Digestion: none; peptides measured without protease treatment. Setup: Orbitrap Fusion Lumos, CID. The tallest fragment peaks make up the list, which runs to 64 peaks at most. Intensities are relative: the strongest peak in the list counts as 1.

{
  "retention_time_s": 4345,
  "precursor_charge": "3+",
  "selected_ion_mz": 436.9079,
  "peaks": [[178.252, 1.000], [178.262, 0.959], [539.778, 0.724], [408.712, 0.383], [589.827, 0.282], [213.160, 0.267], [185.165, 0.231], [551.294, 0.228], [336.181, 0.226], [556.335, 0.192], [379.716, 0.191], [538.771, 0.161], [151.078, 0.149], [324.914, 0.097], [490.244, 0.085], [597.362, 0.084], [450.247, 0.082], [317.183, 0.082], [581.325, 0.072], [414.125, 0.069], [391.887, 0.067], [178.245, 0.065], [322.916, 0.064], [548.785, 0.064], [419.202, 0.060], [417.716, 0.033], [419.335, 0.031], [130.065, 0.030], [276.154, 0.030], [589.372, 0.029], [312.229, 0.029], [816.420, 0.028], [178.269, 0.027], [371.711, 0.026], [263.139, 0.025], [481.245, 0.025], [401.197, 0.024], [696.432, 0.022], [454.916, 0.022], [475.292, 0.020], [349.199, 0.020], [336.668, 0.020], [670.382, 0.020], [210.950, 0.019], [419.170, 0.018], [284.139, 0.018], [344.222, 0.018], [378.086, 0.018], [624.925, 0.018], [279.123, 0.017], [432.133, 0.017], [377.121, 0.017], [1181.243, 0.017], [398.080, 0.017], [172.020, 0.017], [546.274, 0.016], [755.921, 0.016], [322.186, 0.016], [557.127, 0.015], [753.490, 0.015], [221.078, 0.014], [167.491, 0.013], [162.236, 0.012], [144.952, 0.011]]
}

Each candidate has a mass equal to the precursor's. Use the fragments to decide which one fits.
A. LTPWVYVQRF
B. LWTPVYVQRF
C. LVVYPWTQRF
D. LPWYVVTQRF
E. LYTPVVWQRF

LVVYPWTQRF, labeled C.

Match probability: 0.99
Assigned peaks: a2 185.165; b2 213.160; y4(2+) 276.154; b3 312.229; y2 322.186; y6-18(2+) 408.712; y6(2+) 417.716; y3 450.247; b4 475.292; y7-18(2+) 490.244; y8-18(2+) 539.778; internal VYPW 546.274; y8(2+) 548.785; y4 551.294; y6-18 816.420